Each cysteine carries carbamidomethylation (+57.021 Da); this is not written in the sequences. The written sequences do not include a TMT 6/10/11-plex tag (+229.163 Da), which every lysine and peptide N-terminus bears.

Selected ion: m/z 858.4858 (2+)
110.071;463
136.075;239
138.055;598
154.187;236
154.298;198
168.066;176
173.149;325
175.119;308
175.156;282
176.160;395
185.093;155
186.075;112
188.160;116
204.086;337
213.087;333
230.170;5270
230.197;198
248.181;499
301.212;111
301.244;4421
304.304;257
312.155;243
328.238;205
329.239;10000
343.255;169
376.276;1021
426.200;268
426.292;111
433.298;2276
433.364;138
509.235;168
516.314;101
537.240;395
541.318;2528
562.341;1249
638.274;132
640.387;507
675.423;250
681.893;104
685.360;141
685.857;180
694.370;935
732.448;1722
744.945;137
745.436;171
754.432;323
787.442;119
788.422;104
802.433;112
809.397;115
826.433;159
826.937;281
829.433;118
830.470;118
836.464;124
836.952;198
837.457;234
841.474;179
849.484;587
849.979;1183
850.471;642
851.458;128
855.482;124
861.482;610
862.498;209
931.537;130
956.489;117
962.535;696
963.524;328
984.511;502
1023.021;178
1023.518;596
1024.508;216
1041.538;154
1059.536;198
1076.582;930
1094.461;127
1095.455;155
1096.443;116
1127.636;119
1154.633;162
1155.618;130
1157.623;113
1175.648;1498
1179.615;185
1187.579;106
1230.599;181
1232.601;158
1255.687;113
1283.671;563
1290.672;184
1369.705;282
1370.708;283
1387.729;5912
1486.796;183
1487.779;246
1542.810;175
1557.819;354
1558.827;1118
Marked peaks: y1 +K at 376.276 | y2 +G at 433.298 | y3 +E at 562.341 | y4 +L at 675.423 | y5 +G at 732.448 | y6 +E at 861.482 | y7 +T at 962.535 | y8 +N at 1076.582 | y9 +V at 1175.648 | y10 +D at 1290.672 | y11 +P at 1387.729 | y11++ at 694.370 | b1 +V at 329.239 | b2 +P at 426.292 | b3 +D at 541.318 | b4 +V at 640.387 | b5 +N at 754.432 | b6 +T at 855.482 | b7 +E at 984.511 | b8 +G at 1041.538 | b9 +L at 1154.633 | b10 +E at 1283.671 | y11-H2O at 1369.705 | y11-NH3 at 1370.708 | y11-H2O++ at 685.360 | y11-NH3++ at 685.857 | b8-NH3 at 1024.508 | a1 at 301.244 | precursor-H2O++ at 849.484 | precursor-NH3++ at 849.979 | internal-PD-CO at 185.093 | internal-PD at 213.087 | internal-PDV at 312.155 | internal-PDVN at 426.200 | cleaved tag at 230.170
Match: VPDVNTEGLEGK (firm, 99%)
PTMs: only the fixed ones
Calculated mass: 1714.9507 Da
Bonds covered: 11 of 11

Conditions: Material from Rattus norvegicus was analysed. Recorded for this sample: material: adenohypophysis; multiplexed conditions: negative control and GnRH (gonadorelin) treated. Digestion: trypsin. Setup: Q Exactive HF, HCD.